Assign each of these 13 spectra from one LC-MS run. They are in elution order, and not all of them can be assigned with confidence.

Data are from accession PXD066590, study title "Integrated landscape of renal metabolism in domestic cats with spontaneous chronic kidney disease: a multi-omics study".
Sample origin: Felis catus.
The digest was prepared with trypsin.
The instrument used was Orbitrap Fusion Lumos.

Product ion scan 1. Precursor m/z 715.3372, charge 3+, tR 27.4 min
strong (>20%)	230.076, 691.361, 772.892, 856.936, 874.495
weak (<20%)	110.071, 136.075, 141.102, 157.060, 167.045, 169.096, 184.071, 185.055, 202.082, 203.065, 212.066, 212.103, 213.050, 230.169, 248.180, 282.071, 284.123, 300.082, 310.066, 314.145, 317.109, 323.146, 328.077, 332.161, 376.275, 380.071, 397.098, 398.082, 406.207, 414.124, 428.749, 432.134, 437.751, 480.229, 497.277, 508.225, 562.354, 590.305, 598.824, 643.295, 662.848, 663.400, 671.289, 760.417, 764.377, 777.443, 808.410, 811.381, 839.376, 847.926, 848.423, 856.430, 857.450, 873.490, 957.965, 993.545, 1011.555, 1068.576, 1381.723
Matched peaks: 376.275: y1 +K(tmt); 562.354: y2 +W; 663.400: y3 +T; 777.443: y4 +N; 874.495: y5 +P; 437.751: y5^2; 1011.555: y6 +H; 1068.576: y7 +G; 598.824: y8^2 +Q; 662.848: y9^2 +Q; 1381.723: y10 +G; 691.361: y10^2; 772.892: y11^2 +Y; 808.410: y12^2 +A; 856.936: y13^2 +P; 957.965: y15^2 +SD; 230.076: b2 +ND; 317.109: b3 +S; 432.134: b4 +D; 760.417: y4-17; 428.749: y5-18^2; 993.545: y6-18; 497.277: y6-18^2; 590.305: y8-17^2; 764.377: y11-17^2; 847.926: y13-18^2; 848.423: y13-17^2; 212.066: b2-18; 213.050: b2-17; 300.082: b3-17; 414.124: b4-18; 202.082: a2; 141.102: internal PA-28; 169.096: internal PA; 185.055: internal DS-18; 203.065: internal DS; 212.103: internal PN; 284.123: internal DPA; 314.145: internal GQQ; 323.146: internal QGH; 332.161: internal PAY; 110.071: Imm-H; 136.075: Imm-Y; 230.169: cleaved tag
Top hit: NDSDPAYGQQGHPNTWK(tmt) (0.99)

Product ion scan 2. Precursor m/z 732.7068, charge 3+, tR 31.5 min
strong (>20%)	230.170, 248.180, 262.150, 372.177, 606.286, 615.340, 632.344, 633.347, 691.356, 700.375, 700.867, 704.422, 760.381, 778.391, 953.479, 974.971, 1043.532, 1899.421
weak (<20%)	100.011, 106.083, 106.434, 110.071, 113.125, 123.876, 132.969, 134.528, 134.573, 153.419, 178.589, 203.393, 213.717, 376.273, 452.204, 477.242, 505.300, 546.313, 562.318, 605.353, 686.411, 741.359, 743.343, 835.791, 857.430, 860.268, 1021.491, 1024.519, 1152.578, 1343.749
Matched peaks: 262.150: y2 +SR; 606.286: y5 +SQE; 743.343: y6 +H; 372.177: y6^2; 953.479: y8 +PI; 477.242: y8^2; 1024.519: y9 +A; 1152.578: y10 +Q; 505.300: b2 +(tmt)-FQ; 562.318: b3 +G; 691.356: b4 +E; 778.391: b5 +S; 1043.532: b8 +PPA; 760.381: b5-18; 857.430: b6-18; 110.071: Imm-H; 230.170: cleaved tag
Top hit: (tmt)-FQGESPPAQAPIHSQESR isolated at M+1 (0.99)

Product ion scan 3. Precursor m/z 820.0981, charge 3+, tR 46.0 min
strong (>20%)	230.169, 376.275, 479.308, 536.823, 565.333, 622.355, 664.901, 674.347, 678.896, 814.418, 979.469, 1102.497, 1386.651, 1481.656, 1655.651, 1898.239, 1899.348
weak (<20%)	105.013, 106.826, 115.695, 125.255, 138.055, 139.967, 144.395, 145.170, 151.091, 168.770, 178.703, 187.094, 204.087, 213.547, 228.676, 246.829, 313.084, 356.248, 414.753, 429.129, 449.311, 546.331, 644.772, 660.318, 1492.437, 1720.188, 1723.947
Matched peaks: 674.347: y6; 1102.497: y10; 1386.651: y13 +GNL; 479.308: b4^2; 536.823: b5^2 +N(deam); 565.333: b6^2 +G; 622.355: b7^2 +N; 678.896: b8^2 +L; 814.418: parent-17^3; 230.169: cleaved tag
Top hit: (tmt)-K(tmt)EIQN(deam)GNLPESDSESVPR (0.90)

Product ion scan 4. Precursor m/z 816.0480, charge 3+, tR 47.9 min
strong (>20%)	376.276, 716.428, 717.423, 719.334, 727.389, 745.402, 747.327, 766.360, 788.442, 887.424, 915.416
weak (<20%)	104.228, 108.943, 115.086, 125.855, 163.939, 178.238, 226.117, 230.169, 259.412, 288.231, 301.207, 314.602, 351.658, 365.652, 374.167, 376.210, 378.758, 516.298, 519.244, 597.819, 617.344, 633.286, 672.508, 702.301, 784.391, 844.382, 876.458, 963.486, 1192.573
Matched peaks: 376.276: y1 +K(tmt); 716.428: y4 +PGW; 876.458: y5 +C(cam); 963.486: y6 +S; 766.360: y12^2; 519.244: b2 +(tmt)-EC(cam); 633.286: b3 +N; 747.327: b4 +N; 844.382: b5 +P; 915.416: b6 +A; 719.334: a4; 887.424: a6; 226.117: internal PQ; 230.169: cleaved tag
Top hit: (tmt)-EC(cam)NNPAPQN(deam)GGNSC(cam)PGWK(tmt) (0.60); or (tmt)-EC(cam)NNPAPQNGGN(deam)SC(cam)PGWK(tmt) (0.25)

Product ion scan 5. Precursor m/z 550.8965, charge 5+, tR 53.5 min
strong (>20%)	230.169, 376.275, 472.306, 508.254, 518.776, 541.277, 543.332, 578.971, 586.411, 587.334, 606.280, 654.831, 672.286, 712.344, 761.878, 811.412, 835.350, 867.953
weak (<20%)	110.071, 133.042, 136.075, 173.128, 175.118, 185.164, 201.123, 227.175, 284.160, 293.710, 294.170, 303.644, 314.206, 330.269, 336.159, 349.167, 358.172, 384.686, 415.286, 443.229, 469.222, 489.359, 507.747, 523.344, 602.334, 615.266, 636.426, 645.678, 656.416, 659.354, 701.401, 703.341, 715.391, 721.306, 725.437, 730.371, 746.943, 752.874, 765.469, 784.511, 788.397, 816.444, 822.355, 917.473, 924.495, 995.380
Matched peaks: 175.118: y1 +R; 469.222: y3 +MY; 606.280: y4 +H; 303.644: y4^2; 721.306: y5 +D; 822.355: y6 +T; 654.831: y8^2 +K(tmt)E; 712.344: y9^2 +D; 761.878: y10^2 +V; 508.254: y10^3; 811.412: y11^2 +V; 541.277: y11^3; 867.953: y12^2 +L; 578.971: y12^3; 924.495: y13^2 +L; 645.678: y14^3 +S; 415.286: b2 +K(tmt)G; 472.306: b3 +G; 587.334: b4 +D; 294.170: b4^2; 715.391: b5 +Q; 816.444: b6 +T; 703.341: y9-18^2; 752.874: y10-18^2; 330.269: a1; 173.128: internal SL-28; 201.123: internal SL; 227.175: internal LL; 314.206: internal SLL; 602.334: internal DK(tmt)E; 701.401: internal VDK(tmt)E; 110.071: Imm-H; 136.075: Imm-Y; 230.169: cleaved tag
Top hit: K(tmt)GGDQTSLLVVDK(tmt)ETDHMYR (0.99)

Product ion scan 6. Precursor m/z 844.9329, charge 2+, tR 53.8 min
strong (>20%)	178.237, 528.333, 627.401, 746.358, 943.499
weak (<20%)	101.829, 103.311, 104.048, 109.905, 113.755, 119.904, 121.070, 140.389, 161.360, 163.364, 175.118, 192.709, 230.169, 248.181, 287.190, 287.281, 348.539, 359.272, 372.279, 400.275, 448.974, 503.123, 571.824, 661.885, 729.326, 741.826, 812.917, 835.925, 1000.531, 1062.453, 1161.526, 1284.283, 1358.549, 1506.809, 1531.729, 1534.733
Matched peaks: 175.118: y1 +R; 746.358: y7; 1062.453: y10 +SNN(deam); 1161.526: y11 +V; 287.190: b1 +(tmt)-G; 400.275: b2 +L; 528.333: b3 +Q; 627.401: b4 +V; 943.499: b7 +SNN(deam); 1000.531: b8 +G; 729.326: y7-17; 372.279: a2; 835.925: parent-18^2; 230.169: cleaved tag
Top hit: (tmt)-GLQVSNN(deam)GPC(cam)LGSR (0.99)

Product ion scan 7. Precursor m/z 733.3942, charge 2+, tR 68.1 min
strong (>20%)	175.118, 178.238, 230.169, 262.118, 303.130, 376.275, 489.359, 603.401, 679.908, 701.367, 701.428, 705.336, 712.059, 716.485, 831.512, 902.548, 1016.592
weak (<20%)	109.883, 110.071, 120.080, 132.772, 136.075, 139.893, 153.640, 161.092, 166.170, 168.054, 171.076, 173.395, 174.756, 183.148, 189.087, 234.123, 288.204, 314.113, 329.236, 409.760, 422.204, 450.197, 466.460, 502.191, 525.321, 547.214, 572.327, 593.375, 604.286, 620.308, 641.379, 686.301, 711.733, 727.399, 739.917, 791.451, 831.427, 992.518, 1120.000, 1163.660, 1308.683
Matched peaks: 376.275: y1 +K(tmt); 489.359: y2 +L; 603.401: y3 +N; 716.485: y4 +I; 831.512: y5 +D; 902.548: y6 +A; 1016.592: y7 +N; 1163.660: y8 +F; 189.087: b2 +TS; 303.130: b3 +N; 450.197: b4 +F; 171.076: b2-18; 547.214: b5-17; 161.092: a2; 422.204: a4; 234.123: internal NF-28; 262.118: internal NF; 120.080: Imm-F; 230.169: cleaved tag
Top hit: TSNFNADINLK(tmt) (0.99)

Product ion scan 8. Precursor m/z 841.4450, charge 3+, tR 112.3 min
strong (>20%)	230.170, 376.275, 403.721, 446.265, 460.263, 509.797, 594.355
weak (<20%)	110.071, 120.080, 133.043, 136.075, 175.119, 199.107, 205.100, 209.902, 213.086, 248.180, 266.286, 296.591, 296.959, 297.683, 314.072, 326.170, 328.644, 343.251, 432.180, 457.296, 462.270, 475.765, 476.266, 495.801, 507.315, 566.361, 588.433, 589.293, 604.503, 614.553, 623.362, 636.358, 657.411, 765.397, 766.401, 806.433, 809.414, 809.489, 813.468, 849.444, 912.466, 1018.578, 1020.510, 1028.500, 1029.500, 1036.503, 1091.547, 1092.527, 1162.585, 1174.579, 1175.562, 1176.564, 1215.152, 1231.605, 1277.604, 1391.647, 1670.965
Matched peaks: 175.119: y1 +R; 589.293: y5; 849.444: y7 +FI; 1020.510: y9 +GN; 1091.547: y10 +A; 1162.585: y11 +A; 1277.604: y12 +N(deam); 1391.647: y13 +N; 457.296: b3 +(tmt)-VAG; 594.355: b4 +H; 297.683: b4^2; 806.433: b6 +PD; 403.721: b6^2; 460.263: b7^2 +I; 1018.578: b8 +V; 509.797: b8^2; 623.362: b10^2 +IN; 566.361: a4; 199.107: internal PT; 213.086: internal PD; 326.170: internal PDI; 110.071: Imm-H; 120.080: Imm-F; 230.170: cleaved tag
Top hit: (tmt)-VAGHPDIVINN(deam)AAGNFISPTER (0.40)

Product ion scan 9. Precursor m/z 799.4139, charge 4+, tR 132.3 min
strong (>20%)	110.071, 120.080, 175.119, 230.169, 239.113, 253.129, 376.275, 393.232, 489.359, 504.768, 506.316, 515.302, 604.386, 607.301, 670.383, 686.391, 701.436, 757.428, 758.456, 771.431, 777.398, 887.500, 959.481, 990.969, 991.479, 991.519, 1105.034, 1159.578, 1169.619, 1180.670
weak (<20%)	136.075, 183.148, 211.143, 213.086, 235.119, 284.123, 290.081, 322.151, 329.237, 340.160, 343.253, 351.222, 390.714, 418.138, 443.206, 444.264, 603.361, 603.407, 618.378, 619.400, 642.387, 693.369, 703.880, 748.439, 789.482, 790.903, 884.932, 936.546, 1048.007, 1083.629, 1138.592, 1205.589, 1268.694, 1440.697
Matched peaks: 376.275: y1 +K(tmt); 489.359: y2 +I; 604.386: y3 +D; 701.436: y4 +P; 351.222: y4^2; 758.456: y5 +G; 887.500: y6 +E; 329.237: b1 +(tmt)-V; 444.264: b2 +D; 686.391: b4 +LE; 757.428: b5 +A; 1169.619: b9; 1268.694: b10 +V; 884.932: b14^2; 990.969: b16^2 +PD; 284.123: internal EGP; 110.071: Imm-H; 230.169: cleaved tag; 991.479: b16^2 iso1
Top hit: (tmt)-VDLEAPSLDVHM(ox)ESPDINVEGPDIK(tmt) isolated at M+1 (0.95)

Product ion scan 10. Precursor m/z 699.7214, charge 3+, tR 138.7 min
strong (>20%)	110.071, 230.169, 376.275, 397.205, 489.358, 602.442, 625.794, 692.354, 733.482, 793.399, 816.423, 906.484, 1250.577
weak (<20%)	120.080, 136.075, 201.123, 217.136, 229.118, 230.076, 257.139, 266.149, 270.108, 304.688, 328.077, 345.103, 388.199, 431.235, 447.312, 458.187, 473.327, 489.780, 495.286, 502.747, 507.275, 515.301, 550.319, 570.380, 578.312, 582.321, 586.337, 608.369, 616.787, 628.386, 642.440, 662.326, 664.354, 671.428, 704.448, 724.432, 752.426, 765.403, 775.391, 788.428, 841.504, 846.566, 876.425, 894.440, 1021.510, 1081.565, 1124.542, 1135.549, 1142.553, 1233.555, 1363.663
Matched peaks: 376.275: y1 +K(tmt); 489.358: y2 +I; 602.442: y3 +L; 733.482: y4 +M; 846.566: y5 +I; 507.275: b2 +(tmt)-YN; 578.312: b3 +A; 692.354: b4 +N; 793.399: b5 +T; 906.484: b6 +I; 1021.510: b7 +D; 1135.549: b8 +N; 1250.577: b9 +D; 1363.663: b10 +I; 775.391: b5-18; 1233.555: b9-17; 550.319: a3; 664.354: a4; 765.403: a5; 201.123: internal ID-28; 229.118: internal ID; 230.076: internal DN; 345.103: internal DND; 458.187: internal IDND; 136.075: Imm-Y; 230.169: cleaved tag
Top hit: (tmt)-YNANTIDNDIMLIK(tmt) isolated at M+1 (0.99)

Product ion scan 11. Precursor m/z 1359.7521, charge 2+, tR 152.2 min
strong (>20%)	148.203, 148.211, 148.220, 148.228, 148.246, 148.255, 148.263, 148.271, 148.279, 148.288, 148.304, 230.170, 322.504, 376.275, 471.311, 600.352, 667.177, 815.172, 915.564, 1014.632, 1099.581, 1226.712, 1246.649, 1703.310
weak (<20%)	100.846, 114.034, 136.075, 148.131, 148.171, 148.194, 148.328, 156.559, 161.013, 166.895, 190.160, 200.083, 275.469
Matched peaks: 376.275: y1 +K(tmt); 915.564: y6; 1014.632: y7 +V; 1226.712: y9 +PD; 471.311: b3 +(tmt)-GAI; 600.352: b4 +E; 136.075: Imm-Y; 230.170: cleaved tag
Top hit: (tmt)-GAIETYQEVASLPDVPTDLLK(tmt) isolated at M+1 (0.85)

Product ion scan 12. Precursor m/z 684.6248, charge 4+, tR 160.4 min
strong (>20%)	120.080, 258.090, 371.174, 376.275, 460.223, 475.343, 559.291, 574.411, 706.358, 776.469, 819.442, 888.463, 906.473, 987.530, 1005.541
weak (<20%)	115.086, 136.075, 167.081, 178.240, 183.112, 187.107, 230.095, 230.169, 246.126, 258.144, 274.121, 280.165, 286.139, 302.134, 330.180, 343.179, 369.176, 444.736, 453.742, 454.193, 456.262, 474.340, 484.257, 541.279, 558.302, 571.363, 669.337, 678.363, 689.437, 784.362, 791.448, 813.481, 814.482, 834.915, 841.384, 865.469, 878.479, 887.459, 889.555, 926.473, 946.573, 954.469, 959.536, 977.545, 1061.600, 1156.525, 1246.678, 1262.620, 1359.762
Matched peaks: 376.275: y1 +K(tmt); 475.343: y2 +V; 574.411: y3 +V; 689.437: y4 +D; 776.469: y5 +S; 889.555: y6 +I; 946.573: y7 +G; 1061.600: y8 +N(deam); 1246.678: y10 +GQ; 1359.762: y11 +L; 865.469: y14^2 +PC(cam)I; 460.223: b2 +(tmt)-DD; 559.291: b3 +V; 706.358: b4 +F; 819.442: b5 +L; 906.473: b6 +S; 1005.541: b7 +V; 1262.620: b9 +PC(cam); 541.279: b3-18; 888.463: b6-18; 987.530: b7-18; 678.363: a4; 791.448: a5; 878.479: a6; 977.545: a7; 187.107: internal SV; 230.095: internal PC(cam)-28; 246.126: internal C(cam)I-28; 258.090: internal PC(cam); 258.144: internal GIS; 274.121: internal C(cam)I; 286.139: internal N(deam)GI; 302.134: internal SDV; 371.174: internal PC(cam)I; 484.257: internal PC(cam)IL; 669.337: internal PC(cam)ILGQ; 120.080: Imm-F; 230.169: cleaved tag
Top hit: (tmt)-DDVFLSVPC(cam)ILGQN(deam)GISDVVK(tmt) isolated at M+1 (0.90)

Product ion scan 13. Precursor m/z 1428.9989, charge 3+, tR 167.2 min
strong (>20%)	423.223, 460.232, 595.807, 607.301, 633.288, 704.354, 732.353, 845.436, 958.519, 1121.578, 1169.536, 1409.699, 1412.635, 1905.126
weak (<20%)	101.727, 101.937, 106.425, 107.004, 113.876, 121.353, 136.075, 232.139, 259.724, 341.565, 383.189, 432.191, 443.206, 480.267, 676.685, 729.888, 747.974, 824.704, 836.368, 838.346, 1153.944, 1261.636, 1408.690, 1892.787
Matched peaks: 232.139: y2 +GR; 460.232: y4 +PM; 607.301: y5 +F; 836.368: y7 +ND; 1169.536: y10 +GYI; 1412.635: y13 +GAN(deam); 633.288: b4; 732.353: b5 +V; 845.436: b6 +I; 958.519: b7 +L; 1121.578: b8 +Y; 1408.690: b11 +SAE; 443.206: y4-17; 1261.636: b10-18; 704.354: a5; 136.075: Imm-Y; 1409.699: b11 iso1
Top hit: (tmt)-DC(cam)AGVILYSAEC(cam)ATQVALDGIQC(cam)FGAN(deam)GYINDFPMGR isolated at M+1 (0.85)